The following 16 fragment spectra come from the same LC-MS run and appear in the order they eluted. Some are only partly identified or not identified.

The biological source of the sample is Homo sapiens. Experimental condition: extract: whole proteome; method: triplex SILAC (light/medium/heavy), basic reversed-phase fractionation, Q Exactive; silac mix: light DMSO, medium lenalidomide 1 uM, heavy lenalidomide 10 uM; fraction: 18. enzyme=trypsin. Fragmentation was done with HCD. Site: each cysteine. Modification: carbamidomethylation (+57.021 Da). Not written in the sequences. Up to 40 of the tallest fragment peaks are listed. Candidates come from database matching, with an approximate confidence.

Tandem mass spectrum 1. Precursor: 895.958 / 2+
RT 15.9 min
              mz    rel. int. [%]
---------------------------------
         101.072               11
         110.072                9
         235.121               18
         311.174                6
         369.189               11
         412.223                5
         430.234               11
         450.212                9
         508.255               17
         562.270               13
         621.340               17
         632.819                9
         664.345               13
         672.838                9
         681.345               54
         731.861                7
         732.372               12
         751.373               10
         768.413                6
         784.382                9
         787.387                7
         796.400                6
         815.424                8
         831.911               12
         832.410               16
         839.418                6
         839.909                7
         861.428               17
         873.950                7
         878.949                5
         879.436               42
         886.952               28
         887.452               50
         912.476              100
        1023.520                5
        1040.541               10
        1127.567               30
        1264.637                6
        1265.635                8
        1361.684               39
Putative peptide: LSQTPHSQPPRPGTCK
Confidence: 99%
Next best: -
Ions assigned:
101.072 → imm. Q
110.072 → imm. H
235.121 → internal-PH
311.174 → b3-H2O
412.223 → b4-H2O
430.234 → b4
450.212 → internal-PHSQ
562.270 → y5
632.819 → y11 2+
664.345 → b6
672.838 → y12-NH3 2+
681.345 → y12 2+
731.861 → y13 2+
751.373 → b7
787.387 → y14-NH3 2+
815.424 → y7
839.418 → y15 2+
861.428 → b8-H2O
879.436 → b8
886.952 → precursor-H2O 2+
887.452 → precursor-NH3 2+
912.476 → y8
1023.520 → y9-NH3
1040.541 → y9
1127.567 → y10
1264.637 → y11
1265.635 → y11 13C
1361.684 → y12

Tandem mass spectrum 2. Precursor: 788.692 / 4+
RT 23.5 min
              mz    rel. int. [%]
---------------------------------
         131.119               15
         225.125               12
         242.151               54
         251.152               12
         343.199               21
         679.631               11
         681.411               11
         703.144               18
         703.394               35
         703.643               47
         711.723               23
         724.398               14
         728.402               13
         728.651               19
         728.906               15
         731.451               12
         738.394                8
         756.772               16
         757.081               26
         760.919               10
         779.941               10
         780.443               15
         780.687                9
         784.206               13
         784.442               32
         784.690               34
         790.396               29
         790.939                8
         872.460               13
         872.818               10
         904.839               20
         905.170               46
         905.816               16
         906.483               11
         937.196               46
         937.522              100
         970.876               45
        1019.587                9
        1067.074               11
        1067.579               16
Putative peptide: IQTPPPKKEPPKEETAQLTGPEAGRKPAR
Confidence: 60%
Next best: anything else, 40%
Ions assigned:
225.125 → b2-NH3
242.151 → b2
343.199 → b3
703.144 → y26 4+
703.394 → y26 4+ 13C
703.643 → y26 4+ 13C2
711.723 → y20 3+
724.398 → b20 3+
728.402 → y27 4+
728.651 → y27 4+ 13C
728.906 → y27 4+ 13C2
784.442 → precursor-NH3 4+
784.690 → precursor-NH3 4+ 13C
904.839 → y25 3+
905.170 → y25 3+ 13C
937.196 → b26 3+
937.522 → b26 3+ 13C
970.876 → y27 3+
1019.587 → b9
1067.074 → y20 2+
1067.579 → y20 2+ 13C

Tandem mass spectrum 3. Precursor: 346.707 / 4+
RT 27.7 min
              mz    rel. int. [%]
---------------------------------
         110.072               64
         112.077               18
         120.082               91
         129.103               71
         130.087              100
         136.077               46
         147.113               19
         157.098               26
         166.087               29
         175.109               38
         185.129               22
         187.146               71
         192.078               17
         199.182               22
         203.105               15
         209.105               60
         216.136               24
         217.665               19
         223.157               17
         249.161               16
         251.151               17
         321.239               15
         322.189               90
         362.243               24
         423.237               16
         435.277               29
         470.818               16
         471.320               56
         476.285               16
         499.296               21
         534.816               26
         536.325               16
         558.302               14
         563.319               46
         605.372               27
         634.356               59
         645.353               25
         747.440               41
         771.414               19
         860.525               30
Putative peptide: TTLAHIIASNSKK
Confidence: 99%
Next best: -
Ions assigned:
110.072 → imm. H
129.103 → y1-H2O
130.087 → y1-NH3
147.113 → y1
175.109 → a2
203.105 → b2
322.189 → internal-LAH
362.243 → y3
423.237 → internal-TLAH
435.277 → internal-LAHI
476.285 → y4
499.296 → y9 2+
534.816 → y10 2+
563.319 → y5
634.356 → y6
747.440 → y7
860.525 → y8

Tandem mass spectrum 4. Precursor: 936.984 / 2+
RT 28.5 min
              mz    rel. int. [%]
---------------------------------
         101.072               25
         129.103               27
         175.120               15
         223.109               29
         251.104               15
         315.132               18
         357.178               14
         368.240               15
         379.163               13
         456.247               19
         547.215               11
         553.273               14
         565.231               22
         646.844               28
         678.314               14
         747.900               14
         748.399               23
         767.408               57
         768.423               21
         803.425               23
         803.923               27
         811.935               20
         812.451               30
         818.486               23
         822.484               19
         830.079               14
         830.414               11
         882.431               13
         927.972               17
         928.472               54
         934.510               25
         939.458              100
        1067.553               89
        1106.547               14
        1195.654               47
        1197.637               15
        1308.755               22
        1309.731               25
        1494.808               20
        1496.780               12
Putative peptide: SYQGELKKGDTIYNTR
Confidence: 99%
Next best: -
Ions assigned:
101.072 → imm. Q
175.120 → y1
223.109 → a2
251.104 → b2
315.132 → internal-QGE
379.163 → b3
547.215 → b5-H2O
553.273 → y4
565.231 → b5
678.314 → b6
747.900 → y13 2+
748.399 → y13 2+ 13C
767.408 → y6
803.425 → y14-NH3 2+
803.923 → y14-NH3 2+ 13C
811.935 → y14 2+
882.431 → y7
927.972 → precursor-H2O 2+
928.472 → precursor-NH3 2+
934.510 → b8
939.458 → y8
1067.553 → y9
1106.547 → b10
1195.654 → y10
1494.808 → y13

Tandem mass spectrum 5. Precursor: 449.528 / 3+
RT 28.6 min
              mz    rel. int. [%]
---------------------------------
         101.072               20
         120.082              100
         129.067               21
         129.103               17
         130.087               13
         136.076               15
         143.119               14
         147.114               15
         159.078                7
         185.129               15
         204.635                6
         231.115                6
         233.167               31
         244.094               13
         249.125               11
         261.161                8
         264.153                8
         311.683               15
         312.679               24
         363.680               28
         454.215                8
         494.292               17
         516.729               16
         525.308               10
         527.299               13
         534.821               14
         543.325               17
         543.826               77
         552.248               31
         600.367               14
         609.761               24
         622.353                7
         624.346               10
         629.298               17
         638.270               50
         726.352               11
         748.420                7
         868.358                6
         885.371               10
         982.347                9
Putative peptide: AGDAFCRDCFK
Confidence: 99%
Next best: -
Ions assigned:
101.072 → a2
120.082 → imm. F
129.067 → b2
129.103 → y1-H2O
130.087 → y1-NH3
147.114 → y1
244.094 → b3
454.215 → y3
516.729 → y7 2+
552.248 → y8 2+
609.761 → y9 2+
638.270 → y10 2+
868.358 → y6-NH3
885.371 → y6

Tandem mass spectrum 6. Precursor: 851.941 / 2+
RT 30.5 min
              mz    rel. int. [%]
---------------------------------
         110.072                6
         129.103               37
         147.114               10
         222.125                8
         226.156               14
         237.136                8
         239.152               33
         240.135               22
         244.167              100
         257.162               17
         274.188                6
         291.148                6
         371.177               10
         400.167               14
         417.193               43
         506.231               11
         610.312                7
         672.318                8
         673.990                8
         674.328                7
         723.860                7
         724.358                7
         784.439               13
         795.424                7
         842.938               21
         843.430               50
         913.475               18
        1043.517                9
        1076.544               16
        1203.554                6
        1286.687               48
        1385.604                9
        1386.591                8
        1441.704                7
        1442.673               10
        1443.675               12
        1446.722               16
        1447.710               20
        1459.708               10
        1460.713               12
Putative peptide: QKCPLYEANGQAVPK
Confidence: 99%
Next best: -
Ions assigned:
129.103 → y1-H2O
147.114 → y1
226.156 → y2-H2O
239.152 → b2-H2O
240.135 → b2-NH3
244.167 → y2
257.162 → b2
371.177 → internal-CPL
400.167 → b3-NH3
417.193 → b3
610.312 → b5-NH3
672.318 → b12-NH3 2+
723.860 → y13 2+
724.358 → y13 2+ 13C
784.439 → y8
842.938 → precursor-H2O 2+
843.430 → precursor-NH3 2+
913.475 → y9
1076.544 → y10
1286.687 → y12
1441.704 → b13-H2O
1442.673 → b13-NH3
1443.675 → b13-NH3 13C
1446.722 → y13
1459.708 → b13
1460.713 → b13 13C

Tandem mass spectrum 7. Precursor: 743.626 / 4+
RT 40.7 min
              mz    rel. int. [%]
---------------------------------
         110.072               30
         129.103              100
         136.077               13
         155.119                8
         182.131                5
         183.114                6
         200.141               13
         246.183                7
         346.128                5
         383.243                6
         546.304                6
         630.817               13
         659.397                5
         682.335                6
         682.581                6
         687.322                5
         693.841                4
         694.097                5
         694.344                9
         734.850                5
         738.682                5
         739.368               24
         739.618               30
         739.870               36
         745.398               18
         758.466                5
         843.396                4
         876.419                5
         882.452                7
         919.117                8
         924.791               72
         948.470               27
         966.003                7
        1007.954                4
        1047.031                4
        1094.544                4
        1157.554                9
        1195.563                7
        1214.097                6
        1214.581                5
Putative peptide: KAPSRDEPCSSTSRPALEEDVIYHVK
Confidence: 90%
Next best: -
Ions assigned:
110.072 → imm. H
129.103 → y1-H2O
136.077 → imm. Y
182.131 → b2-H2O
183.114 → b2-NH3
200.141 → b2
246.183 → y2
383.243 → y3
546.304 → y4
659.397 → y5
693.841 → y24 4+
694.097 → y24 4+ 13C
694.344 → y24 4+ 13C2
738.682 → b20 3+
739.368 → precursor-NH3 4+
739.618 → precursor-NH3 4+ 13C
739.870 → precursor-NH3 4+ 13C2
758.466 → y6
924.791 → y24 3+
948.470 → y25 3+
966.003 → y17 2+
1094.544 → y19 2+

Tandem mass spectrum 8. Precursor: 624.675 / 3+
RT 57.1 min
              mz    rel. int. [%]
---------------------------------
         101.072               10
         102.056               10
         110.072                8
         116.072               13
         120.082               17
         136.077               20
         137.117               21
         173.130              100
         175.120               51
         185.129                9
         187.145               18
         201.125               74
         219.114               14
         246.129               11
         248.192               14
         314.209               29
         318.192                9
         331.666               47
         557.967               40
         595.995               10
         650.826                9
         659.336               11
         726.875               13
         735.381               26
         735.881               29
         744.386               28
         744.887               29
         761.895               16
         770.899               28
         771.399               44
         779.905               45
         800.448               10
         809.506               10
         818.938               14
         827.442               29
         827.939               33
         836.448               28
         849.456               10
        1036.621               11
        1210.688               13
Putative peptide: SLLAGLSLPSRDDRTDR
Confidence: 90%
Next best: -
Ions assigned:
173.130 → a2
175.120 → y1
185.129 → internal-LA
201.125 → b2
314.209 → b3
331.666 → y5 2+
557.967 → y15 3+
650.826 → y11-NH3 2+
659.336 → y11 2+
735.381 → y13-H2O 2+
735.881 → y13-H2O 2+ 13C
744.386 → y13 2+
744.887 → y13 2+ 13C
770.899 → y14-H2O 2+
771.399 → y14-NH3 2+
779.905 → y14 2+
827.442 → y15-H2O 2+
827.939 → y15-NH3 2+
836.448 → y15 2+
849.456 → b16 2+
1210.688 → b12

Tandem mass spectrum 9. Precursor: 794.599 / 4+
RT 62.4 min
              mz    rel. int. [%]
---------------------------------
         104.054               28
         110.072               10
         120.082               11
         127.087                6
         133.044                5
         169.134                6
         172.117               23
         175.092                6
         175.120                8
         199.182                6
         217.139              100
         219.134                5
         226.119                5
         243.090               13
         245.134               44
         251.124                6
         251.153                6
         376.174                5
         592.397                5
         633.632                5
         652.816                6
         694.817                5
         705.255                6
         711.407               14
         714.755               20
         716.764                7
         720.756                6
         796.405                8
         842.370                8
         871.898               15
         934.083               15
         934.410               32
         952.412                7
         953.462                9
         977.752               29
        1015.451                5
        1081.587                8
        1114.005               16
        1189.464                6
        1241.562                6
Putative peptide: MLMFECHPQVCPAGEFCQNQCFTKR
Confidence: 90%
Next best: -
Ions assigned:
104.054 → imm. M
110.072 → imm. H
120.082 → imm. F
133.044 → imm. C(cam)
175.120 → y1
217.139 → a2
226.119 → internal-PQ
245.134 → b2
376.174 → b3
694.817 → y10 2+
871.898 → y14 2+
934.083 → y22 3+
934.410 → y22 3+ 13C
953.462 → y7
977.752 → y23 3+
1015.451 → y24 3+
1114.005 → y18 2+
1241.562 → y9

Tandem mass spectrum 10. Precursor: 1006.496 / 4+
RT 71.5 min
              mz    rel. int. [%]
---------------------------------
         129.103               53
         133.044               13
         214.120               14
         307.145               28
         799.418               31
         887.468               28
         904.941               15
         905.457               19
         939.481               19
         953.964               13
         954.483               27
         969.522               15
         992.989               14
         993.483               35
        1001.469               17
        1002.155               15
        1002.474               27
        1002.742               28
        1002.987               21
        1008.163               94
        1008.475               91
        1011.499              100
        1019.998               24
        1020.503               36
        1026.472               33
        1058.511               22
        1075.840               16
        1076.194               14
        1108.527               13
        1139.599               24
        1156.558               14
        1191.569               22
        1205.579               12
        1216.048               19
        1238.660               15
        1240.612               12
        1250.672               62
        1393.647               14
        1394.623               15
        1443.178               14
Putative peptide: VNTEDKNSALTVQDVGHVMPGGMMCIVKPDGPPQLCK
Confidence: 90%
Next best: -
Ions assigned:
129.103 → y1-H2O
133.044 → imm. C(cam)
214.120 → b2
307.145 → y2
799.418 → y7
904.941 → b17 2+
954.483 → b18 2+
992.989 → y18 2+
993.483 → y9-H2O
1011.499 → y9
1019.998 → b19 2+
1020.503 → b19 2+ 13C
1058.511 → y19 2+
1139.599 → y10
1156.558 → b11-NH3
1238.660 → y11

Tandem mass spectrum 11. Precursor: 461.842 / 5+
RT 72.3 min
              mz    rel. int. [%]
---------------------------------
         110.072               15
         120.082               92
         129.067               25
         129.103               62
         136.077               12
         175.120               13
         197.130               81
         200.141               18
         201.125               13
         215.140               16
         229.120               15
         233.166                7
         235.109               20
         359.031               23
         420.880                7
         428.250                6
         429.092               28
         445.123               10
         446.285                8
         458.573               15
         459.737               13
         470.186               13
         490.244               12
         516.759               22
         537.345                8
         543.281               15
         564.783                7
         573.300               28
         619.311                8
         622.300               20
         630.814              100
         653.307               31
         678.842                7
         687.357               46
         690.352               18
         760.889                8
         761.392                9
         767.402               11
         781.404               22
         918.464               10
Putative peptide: EIAKLDDFLDLNHKYWER
Confidence: 99%
Next best: -
Ions assigned:
110.072 → imm. H
120.082 → imm. F
136.077 → imm. Y
175.120 → y1
200.141 → internal-AK
201.125 → internal-LD-CO
215.140 → a2
229.120 → internal-LD
420.880 → y9 3+
428.250 → internal-AKLD
458.573 → y10 3+
459.737 → y6 2+
490.244 → y3
516.759 → y7 2+
537.345 → b5-H2O
564.783 → y8-NH3 2+
573.300 → y8 2+
622.300 → y9-NH3 2+
630.814 → y9 2+
653.307 → y4
678.842 → y10-NH3 2+
687.357 → y10 2+
760.889 → y11 2+
761.392 → y11 2+ 13C
767.402 → b7-H2O
781.404 → y5
918.464 → y6

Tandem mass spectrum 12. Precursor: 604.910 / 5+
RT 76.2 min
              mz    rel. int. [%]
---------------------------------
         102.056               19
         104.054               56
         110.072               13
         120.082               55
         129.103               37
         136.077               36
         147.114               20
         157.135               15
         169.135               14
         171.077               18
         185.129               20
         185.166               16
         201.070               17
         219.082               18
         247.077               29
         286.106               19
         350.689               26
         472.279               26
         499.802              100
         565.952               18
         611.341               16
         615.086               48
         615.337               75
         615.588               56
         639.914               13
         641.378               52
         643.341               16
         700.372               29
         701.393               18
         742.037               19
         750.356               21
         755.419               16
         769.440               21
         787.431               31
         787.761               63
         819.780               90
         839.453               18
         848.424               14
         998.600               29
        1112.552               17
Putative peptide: MDSTEPPYSQKRYEEIVKEVSTYIK
Confidence: 90%
Next best: -
Ions assigned:
102.056 → imm. E
104.054 → imm. M
129.103 → y1-H2O
136.077 → imm. Y
147.114 → y1
219.082 → a2
247.077 → b2
611.341 → y5
787.431 → y19 3+
787.761 → y19 3+ 13C
819.780 → y20 3+
839.453 → y7

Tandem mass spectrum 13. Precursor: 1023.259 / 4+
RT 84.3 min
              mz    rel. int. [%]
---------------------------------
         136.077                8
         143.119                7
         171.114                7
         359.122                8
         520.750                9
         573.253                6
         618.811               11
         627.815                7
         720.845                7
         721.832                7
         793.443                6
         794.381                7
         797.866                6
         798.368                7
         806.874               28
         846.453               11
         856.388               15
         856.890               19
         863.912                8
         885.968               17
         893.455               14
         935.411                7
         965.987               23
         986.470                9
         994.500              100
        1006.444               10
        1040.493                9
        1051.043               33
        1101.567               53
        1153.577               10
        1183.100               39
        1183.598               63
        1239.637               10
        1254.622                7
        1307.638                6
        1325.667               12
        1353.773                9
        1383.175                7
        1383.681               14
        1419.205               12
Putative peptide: VASGNDHLVM[+15.9949]LTADGDLYTLGCGEQGQLGRVPELFANR
Confidence: 90%
Next best: -
Ions assigned:
136.077 → imm. Y
143.119 → a2
171.114 → b2
359.122 → internal-ADGD
520.750 → b10 2+
618.811 → b12-H2O 2+
627.815 → b12 2+
720.845 → b14 2+
794.381 → b8
797.866 → b16-H2O 2+
798.368 → b16-NH3 2+
806.874 → b16 2+
846.453 → y7
885.968 → y16 2+
893.455 → b9
965.987 → y17 2+
986.470 → b19-H2O 2+
994.500 → y18 2+
1040.493 → b10
1051.043 → y19 2+
1101.567 → y20 2+
1153.577 → b11
1183.100 → y21 2+
1183.598 → y21 2+ 13C
1239.637 → y22 2+
1254.622 → b12
1307.638 → b13-H2O
1325.667 → b13
1383.175 → y25 2+
1383.681 → y25 2+ 13C

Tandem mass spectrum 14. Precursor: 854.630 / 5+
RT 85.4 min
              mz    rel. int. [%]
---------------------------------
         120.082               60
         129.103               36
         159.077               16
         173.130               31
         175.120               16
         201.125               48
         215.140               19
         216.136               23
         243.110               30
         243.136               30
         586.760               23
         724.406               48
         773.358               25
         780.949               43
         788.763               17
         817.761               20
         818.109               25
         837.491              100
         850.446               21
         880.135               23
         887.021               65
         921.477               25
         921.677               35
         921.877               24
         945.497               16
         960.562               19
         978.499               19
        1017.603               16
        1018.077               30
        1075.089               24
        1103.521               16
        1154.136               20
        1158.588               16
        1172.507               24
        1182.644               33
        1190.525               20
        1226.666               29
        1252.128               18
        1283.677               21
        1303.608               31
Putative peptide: LESKPSN[+0.9840]GDSSSINQSADSGGTDNFVLISQLKEEVMSLKR
Confidence: 90%
Next best: -
Ions assigned:
120.082 → imm. F
159.077 → internal-SA
173.130 → internal-SI-CO
175.120 → y1
201.125 → internal-SI
215.140 → a2
216.136 → internal-SK
243.110 → internal-NQ
243.136 → b2
586.760 → b12-H2O 2+
724.406 → y12 2+
773.358 → b15 2+
780.949 → y13 2+
788.763 → y21 3+
837.491 → y14 2+
887.021 → y15 2+
960.562 → y16 2+
1075.089 → y18 2+
1154.136 → y20 2+
1172.507 → b12-H2O
1182.644 → y21 2+
1190.525 → b12
1283.677 → y23 2+
1303.608 → b13

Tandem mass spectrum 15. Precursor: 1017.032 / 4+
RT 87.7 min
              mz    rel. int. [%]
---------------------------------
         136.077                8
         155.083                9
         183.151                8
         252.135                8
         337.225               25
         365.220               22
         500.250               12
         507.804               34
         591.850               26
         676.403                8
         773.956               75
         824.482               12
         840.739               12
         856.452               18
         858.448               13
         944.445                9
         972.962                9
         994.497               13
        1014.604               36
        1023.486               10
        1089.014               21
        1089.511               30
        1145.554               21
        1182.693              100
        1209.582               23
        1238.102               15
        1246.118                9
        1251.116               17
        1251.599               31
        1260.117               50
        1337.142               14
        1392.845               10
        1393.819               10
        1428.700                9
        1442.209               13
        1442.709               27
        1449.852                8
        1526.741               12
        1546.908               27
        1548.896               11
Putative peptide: RVEDESLDNTWLNRTDTMIQTPGPLPAPQLTSTVLR
Confidence: 90%
Next best: -
Ions assigned:
155.083 → internal-PG
252.135 → internal-PGP
365.220 → internal-PGPL
500.250 → b4
507.804 → y9 2+
591.850 → y11 2+
676.403 → y6
773.956 → y15 2+
824.482 → y16 2+
944.445 → b8
972.962 → b16 2+
1014.604 → y9
1023.486 → b17 2+
1089.014 → b18 2+
1089.511 → b18 2+ 13C
1145.554 → b19 2+
1182.693 → y11
1209.582 → b20 2+
1251.599 → b21-NH3 2+
1337.142 → b23 2+
1442.209 → b25 2+
1442.709 → b25 2+ 13C
1449.852 → y14
1546.908 → y15

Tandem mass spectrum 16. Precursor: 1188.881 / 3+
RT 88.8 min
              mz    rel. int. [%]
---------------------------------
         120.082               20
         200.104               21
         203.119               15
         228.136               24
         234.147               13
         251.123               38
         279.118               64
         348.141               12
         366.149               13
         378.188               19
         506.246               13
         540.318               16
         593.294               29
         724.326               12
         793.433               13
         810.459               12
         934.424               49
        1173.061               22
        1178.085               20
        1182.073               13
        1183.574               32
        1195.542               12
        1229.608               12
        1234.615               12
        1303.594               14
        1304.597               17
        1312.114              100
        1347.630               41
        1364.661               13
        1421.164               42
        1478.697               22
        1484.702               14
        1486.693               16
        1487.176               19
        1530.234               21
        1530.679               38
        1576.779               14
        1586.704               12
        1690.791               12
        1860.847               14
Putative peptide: FMVQSMFAPTDTSDMEAVWKEAKPEDLMDSK
Confidence: 90%
Next best: -
Ions assigned:
120.082 → imm. F
228.136 → internal-VQ
234.147 → y2
251.123 → a2
279.118 → b2
348.141 → internal-SMF-H2O
366.149 → internal-SMF
378.188 → b3
506.246 → b4
593.294 → y5
724.326 → b6
934.424 → y8
1303.594 → y23-NH3 2+
1312.114 → y23 2+
1347.630 → y24 2+
1421.164 → y25 2+
1486.693 → y26 2+
1576.779 → y13